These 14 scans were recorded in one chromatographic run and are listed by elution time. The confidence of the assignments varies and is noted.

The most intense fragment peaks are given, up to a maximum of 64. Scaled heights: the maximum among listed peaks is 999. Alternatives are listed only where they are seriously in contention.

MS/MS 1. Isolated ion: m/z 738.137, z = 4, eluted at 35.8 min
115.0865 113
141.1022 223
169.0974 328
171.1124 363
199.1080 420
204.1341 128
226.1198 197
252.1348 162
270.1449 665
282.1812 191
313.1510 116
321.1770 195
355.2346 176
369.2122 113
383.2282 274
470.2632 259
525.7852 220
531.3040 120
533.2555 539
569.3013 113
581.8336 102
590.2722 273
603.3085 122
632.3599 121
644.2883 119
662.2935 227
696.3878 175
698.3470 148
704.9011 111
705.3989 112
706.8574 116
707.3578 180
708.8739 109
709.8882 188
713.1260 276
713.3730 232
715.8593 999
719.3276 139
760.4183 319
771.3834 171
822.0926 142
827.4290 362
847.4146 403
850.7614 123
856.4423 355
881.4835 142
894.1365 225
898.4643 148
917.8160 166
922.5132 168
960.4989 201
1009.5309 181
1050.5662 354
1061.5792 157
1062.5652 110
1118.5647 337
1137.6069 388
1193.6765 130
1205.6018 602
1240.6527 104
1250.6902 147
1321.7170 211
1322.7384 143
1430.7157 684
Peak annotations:
141.1022 int. PA-28
169.0974 int. PA
171.1124 a2
199.1080 b2
226.1198 int. PQ
252.1348 b3-18
270.1449 b3
282.1812 int. PAL
313.1510 int. SPQ
321.1770 y3
355.2346 a4
369.2122 int. PALS
383.2282 b4
470.2632 b5
531.3040 b10(2+)
533.2555 y5
581.8336 b11(2+)
603.3085 y11(2+)
632.3599 b12(2+)
644.2883 y6-18
662.2935 y6
696.3878 b13(2+)
706.8574 y13-18(2+)
707.3578 y13-18(2+) M+1
715.8593 y13(2+)
760.4183 b14(2+)
771.3834 y14-17(2+)
827.4290 y22(3+)
847.4146 y7
856.4423 y23(3+)
894.1365 y24(3+)
917.8160 y25(3+)
960.4989 y8
1118.5647 y10
1205.6018 y11
1240.6527 y22(2+)
1430.7157 y13
Rank 1: TPALSPQRPLTTQQPQSGTLK(+57.02)EPDSSK
Estimated probability: 0.70

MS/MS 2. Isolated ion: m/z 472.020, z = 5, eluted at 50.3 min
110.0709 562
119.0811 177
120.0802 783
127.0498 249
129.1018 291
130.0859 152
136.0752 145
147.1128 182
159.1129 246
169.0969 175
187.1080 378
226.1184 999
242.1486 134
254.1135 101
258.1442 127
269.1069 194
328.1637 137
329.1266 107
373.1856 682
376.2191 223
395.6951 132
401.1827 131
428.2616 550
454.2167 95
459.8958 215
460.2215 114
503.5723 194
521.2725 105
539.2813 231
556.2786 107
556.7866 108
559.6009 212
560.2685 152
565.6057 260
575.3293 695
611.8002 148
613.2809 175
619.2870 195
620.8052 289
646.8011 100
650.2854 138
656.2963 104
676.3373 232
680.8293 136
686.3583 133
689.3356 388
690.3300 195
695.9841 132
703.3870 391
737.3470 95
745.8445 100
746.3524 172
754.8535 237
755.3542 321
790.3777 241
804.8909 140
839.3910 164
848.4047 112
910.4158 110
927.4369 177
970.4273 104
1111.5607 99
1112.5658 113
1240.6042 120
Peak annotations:
110.0709 H immonium
120.0802 F immonium
127.0498 a2
129.1018 y1-18
130.0859 y1-17
136.0752 Y immonium
147.1128 y1
159.1129 int. SV-28
169.0969 int. SV-18
187.1080 int. SV
226.1184 y5(3+)
254.1135 b3
258.1442 y2-17
269.1069 int. MH
373.1856 a4
376.2191 y3
395.6951 y6(2+)
401.1827 b4
459.8958 y11(3+)
503.5723 y12(3+)
521.2725 y4-18
539.2813 y4
556.2786 y9(2+)
565.6057 y14(3+)
611.8002 y10-18(2+)
620.8052 y10(2+)
676.3373 y5
680.8293 y11-17(2+)
689.3356 y11(2+)
745.8445 y12-18(2+)
746.3524 y12-18(2+) M+1
754.8535 y12(2+)
755.3542 y12(2+) M+1
790.3777 y6
839.3910 y14-17(2+)
910.4158 y7-17
927.4369 y7
1111.5607 y9
1112.5658 y9 M+1
1240.6042 y10
Rank 1: GD(-18.01)VFTC(+57.02)SVMHEALHNHYTQK
Estimated probability: 0.70
Other contenders: GDVFT(-18.01)C(+57.02)SVMHEALHNHYTQK - 0.10; GDVFTC(+57.02)S(-18.01)VMHEALHNHYTQK - 0.10

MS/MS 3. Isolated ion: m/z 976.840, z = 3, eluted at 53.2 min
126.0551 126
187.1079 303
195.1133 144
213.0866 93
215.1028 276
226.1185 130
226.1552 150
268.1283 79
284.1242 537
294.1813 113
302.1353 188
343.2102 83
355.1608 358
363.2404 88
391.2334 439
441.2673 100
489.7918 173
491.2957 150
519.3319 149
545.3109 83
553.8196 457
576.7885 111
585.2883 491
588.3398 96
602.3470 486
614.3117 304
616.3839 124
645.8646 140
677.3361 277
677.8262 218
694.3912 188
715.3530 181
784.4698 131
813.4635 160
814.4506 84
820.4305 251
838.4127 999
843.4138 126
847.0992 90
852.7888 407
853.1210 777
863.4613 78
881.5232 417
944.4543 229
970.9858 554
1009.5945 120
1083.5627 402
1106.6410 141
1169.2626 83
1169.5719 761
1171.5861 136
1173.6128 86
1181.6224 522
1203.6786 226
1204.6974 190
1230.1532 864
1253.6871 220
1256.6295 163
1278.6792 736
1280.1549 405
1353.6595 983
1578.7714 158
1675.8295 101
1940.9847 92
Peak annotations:
187.1079 a2
195.1133 int. PP
215.1028 b2
226.1185 int. PQ
226.1552 int. PK
284.1242 b3-18
294.1813 int. PPV
302.1353 b3
343.2102 y3
355.1608 b4-18
391.2334 int. PPPV
491.2957 int. PKPPA
519.3319 int. PPVPK
576.7885 y10-17(2+)
585.2883 y10(2+)
614.3117 y5
616.3839 int. PPPVPK
677.3361 y12(2+)
715.3530 y6
838.4127 y15(2+)
843.4138 y7
944.4543 y8
970.9858 y18(2+)
1083.5627 y20(2+)
1169.5719 y10
1181.6224 y22(2+)
1230.1532 y23(2+)
1253.6871 b13
1256.6295 y11
1278.6792 y24(2+)
1353.6595 y12
1578.7714 y14
1675.8295 y15
1940.9847 y18
Rank 1: DVSAPPPVPKPPAPPQPSPQTQTPC(+71.04)PAR
Estimated probability: 0.75

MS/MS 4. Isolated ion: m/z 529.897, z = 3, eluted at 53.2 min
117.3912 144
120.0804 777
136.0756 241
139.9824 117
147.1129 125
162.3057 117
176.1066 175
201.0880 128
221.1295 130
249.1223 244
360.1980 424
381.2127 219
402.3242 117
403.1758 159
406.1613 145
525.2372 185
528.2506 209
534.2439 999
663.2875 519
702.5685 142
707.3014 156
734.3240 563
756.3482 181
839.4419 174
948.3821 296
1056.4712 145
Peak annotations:
120.0804 F immonium
201.0880 int. EA
221.1295 a2
249.1223 b2
360.1980 y3
406.1613 int. FEE
525.2372 b4
534.2439 y4
663.2875 y5
707.3014 b6-18
734.3240 y6
Rank 1: FTFEEAEAEC(+71.04)ANR
Estimated probability: 0.70

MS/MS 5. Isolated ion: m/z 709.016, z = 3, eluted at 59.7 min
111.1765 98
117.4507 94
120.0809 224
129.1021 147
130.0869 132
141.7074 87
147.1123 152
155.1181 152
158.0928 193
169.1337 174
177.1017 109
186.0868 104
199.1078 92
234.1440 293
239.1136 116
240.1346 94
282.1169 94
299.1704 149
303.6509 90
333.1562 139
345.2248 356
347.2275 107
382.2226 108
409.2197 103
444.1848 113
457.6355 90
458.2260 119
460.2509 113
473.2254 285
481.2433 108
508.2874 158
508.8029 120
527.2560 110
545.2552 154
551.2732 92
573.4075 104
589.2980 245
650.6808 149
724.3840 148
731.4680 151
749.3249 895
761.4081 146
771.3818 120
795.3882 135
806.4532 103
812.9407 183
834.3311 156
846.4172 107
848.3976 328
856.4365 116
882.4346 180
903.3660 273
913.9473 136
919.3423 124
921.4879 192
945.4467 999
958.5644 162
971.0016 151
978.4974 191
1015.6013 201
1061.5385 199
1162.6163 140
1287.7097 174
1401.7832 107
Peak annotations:
158.0928 a2
186.0868 b2
199.1078 int. TP
299.1704 b3
345.2248 y3
460.2509 y4
473.2254 y8(2+)
481.2433 b9-17(2+)
508.2874 int. LISH(+57.02)
589.2980 y5
749.3249 y6
806.4532 b7
848.3976 y7
913.9473 y16(2+)
921.4879 b8
945.4467 y8
978.4974 b9
1061.5385 b10-18
Rank 1: NALISH(+57.02)LDGTTPVC(+57.02)EDIGR
Estimated probability: 0.70

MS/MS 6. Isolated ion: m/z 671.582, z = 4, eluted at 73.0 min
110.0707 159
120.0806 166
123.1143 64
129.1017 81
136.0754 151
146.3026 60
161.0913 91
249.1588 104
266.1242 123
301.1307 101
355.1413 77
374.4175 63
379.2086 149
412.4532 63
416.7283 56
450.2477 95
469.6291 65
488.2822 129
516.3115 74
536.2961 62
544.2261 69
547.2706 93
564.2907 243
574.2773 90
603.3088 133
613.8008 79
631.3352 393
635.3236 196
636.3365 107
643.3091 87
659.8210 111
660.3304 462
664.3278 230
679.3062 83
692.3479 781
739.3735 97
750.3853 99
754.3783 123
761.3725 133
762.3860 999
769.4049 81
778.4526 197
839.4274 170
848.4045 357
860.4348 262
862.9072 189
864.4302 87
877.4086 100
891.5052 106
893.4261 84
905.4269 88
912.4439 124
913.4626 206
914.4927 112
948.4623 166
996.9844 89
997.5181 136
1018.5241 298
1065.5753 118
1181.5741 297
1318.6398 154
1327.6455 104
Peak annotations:
110.0707 H immonium
136.0754 Y immonium
266.1242 b2
301.1307 int. YH
379.2086 b3
450.2477 b4
488.2822 y4
536.2961 a6
544.2261 int. GWYH
564.2907 b6
603.3088 y5
635.3236 b7
643.3091 y6-17
659.8210 y12(2+)
660.3304 y6
692.3479 b8
761.3725 y7
848.4045 y8
860.4348 b10
862.9072 y15(2+)
912.4439 y16(2+)
1018.5241 y10
1181.5741 y11
1318.6398 y12
Rank 1: (+57.02)-AHLAGGAGPAVGWYHYAVSTGDEALR
Estimated probability: 0.65
Other contenders: AH(+57.02)LAGGAGPAVGWYHYAVSTGDEALR - 0.10

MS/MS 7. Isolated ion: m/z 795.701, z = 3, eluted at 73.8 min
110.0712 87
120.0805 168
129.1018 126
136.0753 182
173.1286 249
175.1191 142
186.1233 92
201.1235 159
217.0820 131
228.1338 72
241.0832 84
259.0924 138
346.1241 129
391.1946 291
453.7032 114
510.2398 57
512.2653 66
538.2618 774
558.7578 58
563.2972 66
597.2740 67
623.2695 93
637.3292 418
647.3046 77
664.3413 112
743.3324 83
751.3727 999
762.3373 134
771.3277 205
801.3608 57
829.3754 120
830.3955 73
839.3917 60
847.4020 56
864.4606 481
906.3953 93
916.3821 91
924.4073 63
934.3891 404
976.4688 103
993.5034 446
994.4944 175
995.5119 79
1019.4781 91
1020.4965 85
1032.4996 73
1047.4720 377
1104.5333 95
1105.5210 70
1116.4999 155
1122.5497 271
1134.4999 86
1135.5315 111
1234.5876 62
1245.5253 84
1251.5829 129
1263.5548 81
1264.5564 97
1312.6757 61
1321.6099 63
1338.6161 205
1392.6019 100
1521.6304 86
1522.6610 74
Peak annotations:
110.0712 H immonium
120.0805 F immonium
136.0753 Y immonium
173.1286 a2
175.1191 y1
201.1235 b2
217.0820 int. SE
228.1338 int. LN
241.0832 int. EE-18
259.0924 int. EE
346.1241 int. SEE
391.1946 y3
538.2618 y4
558.7578 b10-18(2+)
597.2740 b6
623.2695 b11-18(2+)
637.3292 y5
743.3324 a7
751.3727 y6
771.3277 b7
864.4606 y7
906.3953 a8
916.3821 b8-18
924.4073 b16(2+)
934.3891 b8
976.4688 y8-17
993.5034 y8
1019.4781 a9
1047.4720 b9
1104.5333 y9-18
1105.5210 y9-17
1116.4999 b10-18
1122.5497 y9
1134.4999 b10
1245.5253 b11-18
1251.5829 y10
1263.5548 b11
1264.5564 b11 M+1
1321.6099 y11-17
1338.6161 y11
1392.6019 b12
1521.6304 b13
Rank 1: TVMAHGC(+71.04)YLSEEELNVFSER
Estimated probability: 0.90
PTMs: propionamide on C7; Chemical formula: C102H157N27O35S2; Theoretical neutral mass: 2384.0777 Da; Intensity explained: 81%; Residues the ladder does not order: T1-V2, M3-G6, S18-E19

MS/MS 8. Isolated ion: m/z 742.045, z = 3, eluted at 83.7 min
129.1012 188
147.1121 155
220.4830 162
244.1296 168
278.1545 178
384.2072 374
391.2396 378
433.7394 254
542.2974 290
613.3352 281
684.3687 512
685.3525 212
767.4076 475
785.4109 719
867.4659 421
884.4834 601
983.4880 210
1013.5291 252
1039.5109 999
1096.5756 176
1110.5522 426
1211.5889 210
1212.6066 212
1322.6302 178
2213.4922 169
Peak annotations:
129.1012 y1-18
147.1121 y1
244.1296 b2
278.1545 y2
384.2072 b8-18(2+)
391.2396 y3
433.7394 b9-18(2+)
542.2974 b5
613.3352 b6
684.3687 b7
767.4076 b8-18
785.4109 b8
867.4659 y7
884.4834 b9
1013.5291 b10
1039.5109 y9
1096.5756 b11-18
1110.5522 y10
1211.5889 y11
1322.6302 y12-18
Rank 1: KN(+0.98)GQLAATVETAGDSELFLMK
Estimated probability: 0.98
PTMs: deamidation on N2; Chemical formula: C96H158N24O34S; Theoretical neutral mass: 2223.1093 Da; Intensity explained: 88%; Residues the ladder does not order: K1-N2, G3-L5, G13-D14, S15-F18

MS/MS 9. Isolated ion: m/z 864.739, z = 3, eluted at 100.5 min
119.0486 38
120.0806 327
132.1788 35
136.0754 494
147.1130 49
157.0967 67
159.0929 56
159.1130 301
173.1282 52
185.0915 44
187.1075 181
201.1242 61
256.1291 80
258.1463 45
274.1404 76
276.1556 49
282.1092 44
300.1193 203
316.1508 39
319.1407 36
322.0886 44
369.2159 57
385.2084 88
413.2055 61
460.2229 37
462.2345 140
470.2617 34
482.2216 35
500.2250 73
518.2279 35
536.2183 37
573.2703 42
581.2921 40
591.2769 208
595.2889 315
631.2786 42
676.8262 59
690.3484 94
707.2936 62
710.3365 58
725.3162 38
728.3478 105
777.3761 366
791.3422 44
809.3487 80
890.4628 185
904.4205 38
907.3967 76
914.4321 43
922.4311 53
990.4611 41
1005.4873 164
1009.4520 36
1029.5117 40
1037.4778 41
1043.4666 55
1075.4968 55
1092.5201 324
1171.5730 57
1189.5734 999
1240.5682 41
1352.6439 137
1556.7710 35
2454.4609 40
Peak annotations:
120.0806 F immonium
136.0754 Y immonium
147.1130 y1
157.0967 int. PS-28
159.0929 W immonium
159.1130 a2
173.1282 int. SL-28
185.0915 int. PS
187.1075 b2
201.1242 int. SL
256.1291 b3-18
258.1463 y2-18
274.1404 b3
276.1556 y2
282.1092 int. PSD-18
300.1193 int. PSD
316.1508 int. SDI
319.1407 int. NGF
322.0886 int. C(+71.04)M(+15.99)
369.2159 b4-18
413.2055 int. PSDI
462.2345 y3
470.2617 b5-18
536.2183 int. LTC(+71.04)M(+15.99)
573.2703 y4-18
591.2769 y4
595.2889 y10(2+)
676.8262 y11(2+)
690.3484 y5
777.3761 y6
791.3422 b7-18
809.3487 b7
890.4628 y7
904.4205 b8-18
922.4311 b8
1005.4873 y8
1075.4968 b10-18
1092.5201 y9
1171.5730 y10-18
1189.5734 y10
1240.5682 b11
1352.6439 y11
Rank 1: SVSLTC(+71.04)M(+15.99)INGFYPSDISVEWEK
Estimated probability: 0.75

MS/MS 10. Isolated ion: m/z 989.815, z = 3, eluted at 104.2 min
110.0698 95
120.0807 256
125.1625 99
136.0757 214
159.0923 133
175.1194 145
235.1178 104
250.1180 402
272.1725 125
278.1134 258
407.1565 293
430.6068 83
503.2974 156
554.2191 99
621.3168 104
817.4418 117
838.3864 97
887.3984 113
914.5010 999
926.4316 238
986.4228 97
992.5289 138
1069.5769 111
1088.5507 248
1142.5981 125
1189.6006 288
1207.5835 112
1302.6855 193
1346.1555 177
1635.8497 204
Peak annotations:
110.0698 H immonium
120.0807 F immonium
136.0757 Y immonium
159.0923 W immonium
175.1194 y1
235.1178 int. PH
250.1180 a2
278.1134 b2
407.1565 b3
503.2974 y5
554.2191 b4
817.4418 y8
914.5010 y9
1088.5507 y10
1189.6006 y11
1302.6855 y12
1635.8497 y15
Rank 1: NYEFMWNPHLGYILTC(+71.04)PSNLGTGLR
Estimated probability: 0.40

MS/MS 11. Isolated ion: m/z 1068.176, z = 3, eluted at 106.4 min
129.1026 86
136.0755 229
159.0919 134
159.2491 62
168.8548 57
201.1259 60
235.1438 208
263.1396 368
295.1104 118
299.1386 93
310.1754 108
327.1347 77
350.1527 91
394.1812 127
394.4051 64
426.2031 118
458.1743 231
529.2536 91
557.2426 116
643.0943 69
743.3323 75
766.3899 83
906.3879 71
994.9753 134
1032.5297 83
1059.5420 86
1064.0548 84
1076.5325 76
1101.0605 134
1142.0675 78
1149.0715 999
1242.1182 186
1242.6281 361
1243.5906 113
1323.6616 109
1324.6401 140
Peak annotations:
129.1026 y1-18
136.0755 Y immonium
159.0919 W immonium
235.1438 a2
263.1396 b2
295.1104 int. YM
299.1386 int. YY-28
310.1754 y2
327.1347 int. YY
350.1527 int. YW
394.1812 b3
458.1743 int. YMY
557.2426 b4
906.3879 b6
1149.0715 y19(2+)
1242.1182 y20(2+)
1242.6281 y20(2+) M+1
1323.6616 y21(2+)
Rank 1: VYMYYWPGC(+57.02)EVEILGVR(+14.02)PTYC(+57.02)LEYK
Estimated probability: 0.15
Other contenders: VYMYYWPGC(+57.02)EVE(+14.02)ILGVRPTYC(+57.02)LEYK - 0.05; VYMYYWPGC(+57.02)EVEILGVRPTYC(+57.02)LE(+14.02)YK - 0.05; VYMYYWPGC(+57.02)E(+14.02)VEILGVRPTYC(+57.02)LEYK - 0.05

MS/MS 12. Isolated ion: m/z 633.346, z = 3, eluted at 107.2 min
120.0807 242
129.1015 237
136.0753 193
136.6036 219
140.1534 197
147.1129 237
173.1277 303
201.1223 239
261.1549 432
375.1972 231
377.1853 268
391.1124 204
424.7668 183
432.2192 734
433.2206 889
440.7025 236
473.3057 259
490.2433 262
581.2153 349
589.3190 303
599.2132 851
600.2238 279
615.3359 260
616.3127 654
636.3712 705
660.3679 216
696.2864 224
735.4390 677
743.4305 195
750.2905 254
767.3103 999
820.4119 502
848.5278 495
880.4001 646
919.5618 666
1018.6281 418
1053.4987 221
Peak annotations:
129.1015 y1-18
136.0753 Y immonium
147.1129 y1
377.1853 int. VYN
424.7668 y7(2+)
440.7025 b7(2+)
473.3057 y4
490.2433 b8(2+)
581.2153 b4-18
599.2132 b4
636.3712 y5
735.4390 y6
750.2905 b6-17
767.3103 b6
848.5278 y7
880.4001 b7
919.5618 y8
1018.6281 y9
Rank 1: EHW(+31.99)NPAIVALVYNVLK
Estimated probability: 0.85
PTMs: dioxidation on W3; Chemical formula: C89H136N22O24; Theoretical neutral mass: 1897.0098 Da; Intensity explained: 55%; Residues the ladder does not order: E1-N4, P5-A6, N13-L15

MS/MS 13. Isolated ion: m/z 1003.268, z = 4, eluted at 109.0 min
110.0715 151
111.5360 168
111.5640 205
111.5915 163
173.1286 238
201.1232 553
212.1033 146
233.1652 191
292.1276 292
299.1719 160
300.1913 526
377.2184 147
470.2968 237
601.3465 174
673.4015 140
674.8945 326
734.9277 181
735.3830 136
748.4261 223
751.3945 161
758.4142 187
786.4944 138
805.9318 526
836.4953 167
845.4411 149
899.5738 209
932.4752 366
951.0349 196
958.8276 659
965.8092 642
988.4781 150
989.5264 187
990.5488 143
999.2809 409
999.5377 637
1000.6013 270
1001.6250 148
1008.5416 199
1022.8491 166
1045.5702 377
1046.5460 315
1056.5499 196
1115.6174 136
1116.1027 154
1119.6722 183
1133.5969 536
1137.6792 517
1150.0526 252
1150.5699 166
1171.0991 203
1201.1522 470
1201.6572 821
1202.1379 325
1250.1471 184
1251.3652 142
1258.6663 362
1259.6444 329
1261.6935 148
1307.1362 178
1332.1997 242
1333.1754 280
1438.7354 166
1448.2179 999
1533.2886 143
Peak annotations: no ion series assigned
Rank 1: unknown

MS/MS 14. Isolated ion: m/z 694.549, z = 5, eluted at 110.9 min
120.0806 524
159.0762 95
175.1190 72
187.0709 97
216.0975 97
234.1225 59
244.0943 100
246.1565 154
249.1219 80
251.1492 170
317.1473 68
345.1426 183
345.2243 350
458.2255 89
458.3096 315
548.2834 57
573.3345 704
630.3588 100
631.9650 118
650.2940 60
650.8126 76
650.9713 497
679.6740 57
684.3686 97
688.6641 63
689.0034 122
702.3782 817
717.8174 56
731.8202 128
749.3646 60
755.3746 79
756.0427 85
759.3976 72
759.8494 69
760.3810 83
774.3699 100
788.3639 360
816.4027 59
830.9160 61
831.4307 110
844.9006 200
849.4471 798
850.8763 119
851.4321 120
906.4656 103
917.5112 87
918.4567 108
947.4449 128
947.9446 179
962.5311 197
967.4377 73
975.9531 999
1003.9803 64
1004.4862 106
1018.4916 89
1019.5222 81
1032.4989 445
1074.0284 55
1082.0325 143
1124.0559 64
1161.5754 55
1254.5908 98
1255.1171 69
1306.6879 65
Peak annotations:
120.0806 F immonium
159.0762 int. TG
175.1190 y1
187.0709 int. EG
216.0975 int. TGG
244.0943 int. GGE
246.1565 y2
251.1492 b2
345.1426 int. TGGE
345.2243 y3
458.3096 y4
548.2834 b5-18
573.3345 y5
650.2940 b11(2+)
650.9713 b16(3+)
684.3686 y6-18
688.6641 b17(3+)
689.0034 b17(3+) M+1
702.3782 y6
731.8202 b12(2+)
755.3746 b19(3+)
774.3699 b20(3+)
788.3639 b13(2+)
831.4307 y7-18
844.9006 b14(2+)
849.4471 y7
962.5311 y8
975.9531 b16(2+)
1004.4862 b26(3+)
1032.4989 b17(2+)
1082.0325 b18(2+)
Rank 1: LHDSISEEGH(+57.02)HYLIFDLVTGGELFEDIVAR
Estimated probability: 0.25
Other contenders: LHDSISEEGHH(+57.02)YLIFDLVTGGELFEDIVAR - 0.25; LHDSISE(+57.02)EGHHYLIFDLVTGGELFEDIVAR - 0.10; LHDSISEE(+57.02)GHHYLIFDLVTGGELFEDIVAR - 0.10

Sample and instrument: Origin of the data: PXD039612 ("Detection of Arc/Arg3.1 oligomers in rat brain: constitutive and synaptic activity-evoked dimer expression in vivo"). The origin of the sample is Rattus norvegicus. The study asks whether Arc/Arg3.1 forms oligomers in mammalian brain, using in situ crosslinking, Arc immunoprecipitation and SDS-PAGE. Gel bands matching Arc monomer, dimer or oligomer sizes were excised and analysed by LC-MS/MS to confirm Arc in them. Dentate gyrus tissue after LTP induction in rats was compared with contralateral control tissue by immunoblotting. The protein sample was treated with trypsin for digestion. Run on Orbitrap Exploris 480, fragmented with HCD.